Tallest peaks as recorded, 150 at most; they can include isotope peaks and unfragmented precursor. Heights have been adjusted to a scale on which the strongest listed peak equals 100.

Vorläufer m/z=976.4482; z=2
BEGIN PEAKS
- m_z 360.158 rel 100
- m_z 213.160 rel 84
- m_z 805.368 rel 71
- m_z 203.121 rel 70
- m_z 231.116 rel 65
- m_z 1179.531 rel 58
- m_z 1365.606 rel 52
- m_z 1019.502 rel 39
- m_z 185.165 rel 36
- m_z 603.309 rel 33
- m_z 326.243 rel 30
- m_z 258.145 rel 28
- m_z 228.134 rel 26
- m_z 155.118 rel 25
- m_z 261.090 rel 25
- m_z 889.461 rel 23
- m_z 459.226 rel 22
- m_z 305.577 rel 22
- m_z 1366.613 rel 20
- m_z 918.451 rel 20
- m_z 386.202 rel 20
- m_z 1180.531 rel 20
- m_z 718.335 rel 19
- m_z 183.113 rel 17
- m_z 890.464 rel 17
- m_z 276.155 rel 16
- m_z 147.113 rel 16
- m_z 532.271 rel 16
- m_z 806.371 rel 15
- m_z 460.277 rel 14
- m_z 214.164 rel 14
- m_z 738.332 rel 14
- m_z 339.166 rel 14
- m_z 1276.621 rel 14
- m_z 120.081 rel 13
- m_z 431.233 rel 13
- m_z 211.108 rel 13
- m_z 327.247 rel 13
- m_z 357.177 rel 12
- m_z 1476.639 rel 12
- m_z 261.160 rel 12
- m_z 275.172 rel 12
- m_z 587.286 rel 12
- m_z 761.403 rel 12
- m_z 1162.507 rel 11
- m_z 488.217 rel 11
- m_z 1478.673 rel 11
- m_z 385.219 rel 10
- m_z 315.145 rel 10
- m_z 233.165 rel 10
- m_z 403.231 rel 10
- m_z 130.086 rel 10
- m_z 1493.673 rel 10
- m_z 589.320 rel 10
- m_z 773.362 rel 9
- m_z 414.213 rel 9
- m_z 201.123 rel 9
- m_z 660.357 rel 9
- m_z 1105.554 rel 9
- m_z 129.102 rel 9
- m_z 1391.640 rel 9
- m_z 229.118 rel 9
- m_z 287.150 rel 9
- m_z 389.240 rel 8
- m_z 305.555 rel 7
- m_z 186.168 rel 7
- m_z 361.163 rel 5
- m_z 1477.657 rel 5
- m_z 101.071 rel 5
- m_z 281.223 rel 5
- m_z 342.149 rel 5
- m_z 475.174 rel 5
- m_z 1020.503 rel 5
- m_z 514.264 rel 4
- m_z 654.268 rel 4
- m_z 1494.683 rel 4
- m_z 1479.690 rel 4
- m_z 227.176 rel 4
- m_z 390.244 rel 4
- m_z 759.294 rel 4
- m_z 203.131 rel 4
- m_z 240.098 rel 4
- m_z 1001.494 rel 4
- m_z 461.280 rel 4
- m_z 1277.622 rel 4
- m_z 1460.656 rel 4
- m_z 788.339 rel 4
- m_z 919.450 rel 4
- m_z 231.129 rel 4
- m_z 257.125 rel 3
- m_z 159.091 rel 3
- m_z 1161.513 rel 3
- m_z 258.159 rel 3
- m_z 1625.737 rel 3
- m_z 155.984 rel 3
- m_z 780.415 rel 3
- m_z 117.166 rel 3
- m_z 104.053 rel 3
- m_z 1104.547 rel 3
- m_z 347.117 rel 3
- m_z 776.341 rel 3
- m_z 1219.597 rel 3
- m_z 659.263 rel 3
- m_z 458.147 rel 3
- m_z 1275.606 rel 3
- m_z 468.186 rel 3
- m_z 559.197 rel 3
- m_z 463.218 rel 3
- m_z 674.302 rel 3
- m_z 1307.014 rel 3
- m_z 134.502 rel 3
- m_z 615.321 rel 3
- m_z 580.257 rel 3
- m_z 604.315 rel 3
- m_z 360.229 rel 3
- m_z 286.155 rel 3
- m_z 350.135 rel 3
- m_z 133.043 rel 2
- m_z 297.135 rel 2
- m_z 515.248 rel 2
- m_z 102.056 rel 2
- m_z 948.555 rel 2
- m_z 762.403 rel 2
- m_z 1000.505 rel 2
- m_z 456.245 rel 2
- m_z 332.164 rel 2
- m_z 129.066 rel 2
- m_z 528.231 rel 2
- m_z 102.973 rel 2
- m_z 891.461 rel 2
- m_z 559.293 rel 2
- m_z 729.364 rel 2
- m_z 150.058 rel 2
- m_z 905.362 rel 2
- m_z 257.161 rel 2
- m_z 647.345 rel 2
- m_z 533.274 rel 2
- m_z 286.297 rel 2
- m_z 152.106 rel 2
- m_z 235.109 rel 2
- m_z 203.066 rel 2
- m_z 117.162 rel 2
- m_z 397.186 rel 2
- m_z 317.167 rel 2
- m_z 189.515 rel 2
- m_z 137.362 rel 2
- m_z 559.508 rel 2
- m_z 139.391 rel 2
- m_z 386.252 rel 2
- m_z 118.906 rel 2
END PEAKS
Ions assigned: imm(Q) (101.07) | imm(E) (102.06) | imm(M) (104.05) | y1-H2O (129.10) | y1-NH3 (130.09) | imm(C(cam)) (133.04) | y1 (147.11) | imm(W) (159.09) | int. IS-H2O (183.11) | int. IS (201.12) | int. SD (203.07) | a2 (203.12) | int. EV-H2O (211.11) | int. VQ (228.13) | int. EV (229.12) | b2 (231.12) | int. QQ (257.13) | y2-H2O (257.16) | y2-NH3 (258.15) | int. ME (261.09) | y2 (275.17) | int. QW-CO (287.15) | int. QW (315.15) | a3 (332.16) | int. EVQ-H2O (339.17) | b3-H2O (342.15) | int. WC(+57.02) (347.12) | int. EVQ (357.18) | b3 (360.16) | b3 isotope (361.16) | y3-H2O (385.22) | y3-NH3 (386.20) | y3 (403.23) | int. VQW (414.21) | a4 (431.23) | b4 (459.23) | int. QWC(+57.02) (475.17) | int. MEVQ (488.22) | y4-H2O (514.26) | y4-NH3 (515.25) | y4 (532.27) | y4 isotope (533.27) | a5 (559.29) | b5 (587.29) | y5 (603.31) | y5 isotope (604.32) | y11-H2O++ (674.30) | y6 (718.34) | y12-H2O++ (738.33) | b6 (773.36) | y7-NH3 (788.34) | y7 (805.37) | y7 isotope (806.37) | y8 (918.45) | y8 isotope (919.45) | y9-H2O (1001.49) | y9 (1019.50) | y9 isotope (1020.50) | y10-H2O (1161.51) | y10-NH3 (1162.51) | y10 (1179.53) | y10 isotope (1180.53) | y11 (1365.61) | y11 isotope (1366.61) | y12-NH3 (1476.64) | y12-NH3 isotope (1477.66) | y12 (1493.67) | y12 isotope (1494.68)
Sequence: VMEVQWC(+57.02)TISDAEQQK [99%]
Chemical formula: C82H130N22O29S2
Precursor mass error: +0.2 ppm
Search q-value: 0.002
From protein: Melanotransferrin (Meltf, Q9R0R1)
Protein positions: 20-35
Taxon: Mus musculus
Precursor neutral mass: 1950.882 Da
Peptide ends: one end was not made by the enzyme
Order taken from the database: V1-M2

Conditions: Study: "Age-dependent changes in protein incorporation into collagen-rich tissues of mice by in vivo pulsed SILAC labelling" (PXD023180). The sample originates from Mus musculus. Protease used: trypsin. Tandem mass spectra were obtained by HCD.